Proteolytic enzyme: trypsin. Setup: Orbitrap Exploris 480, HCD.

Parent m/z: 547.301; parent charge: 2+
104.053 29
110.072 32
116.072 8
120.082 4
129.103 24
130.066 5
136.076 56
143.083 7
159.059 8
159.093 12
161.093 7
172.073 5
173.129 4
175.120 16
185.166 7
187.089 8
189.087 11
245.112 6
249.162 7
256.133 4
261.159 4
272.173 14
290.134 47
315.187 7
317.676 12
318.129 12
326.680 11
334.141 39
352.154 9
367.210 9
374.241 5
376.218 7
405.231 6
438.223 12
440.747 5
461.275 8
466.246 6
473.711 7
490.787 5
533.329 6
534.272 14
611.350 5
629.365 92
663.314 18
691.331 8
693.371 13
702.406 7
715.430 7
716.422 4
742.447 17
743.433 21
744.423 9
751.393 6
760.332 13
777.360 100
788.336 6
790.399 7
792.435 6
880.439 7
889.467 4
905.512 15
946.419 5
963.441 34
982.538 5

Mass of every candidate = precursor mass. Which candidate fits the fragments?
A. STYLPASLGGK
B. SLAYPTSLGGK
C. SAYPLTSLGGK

A fits best. b and y ion matches: 9 for A, 3 for B and 3 for C.

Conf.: confident, 99%
Peak assignments:
261.159 → y3
374.241 → y4
461.275 → y5
629.365 → y7
315.187 → y7²⁺
742.447 → y8
905.512 → y9
189.087 → b2
352.154 → b3
129.103 → y1-H2O
611.350 → y7-H2O
334.141 → b3-H2O
161.093 → a2
256.133 → int. PAS
136.076 → immonium Y
Likely co-fragmented peptide: MWNEEMVR/2 at m/z 547.74, with y1 175.120, b2 318.129, y3 405.231, y4 534.272, y5 663.314, y6 777.360, y7 963.441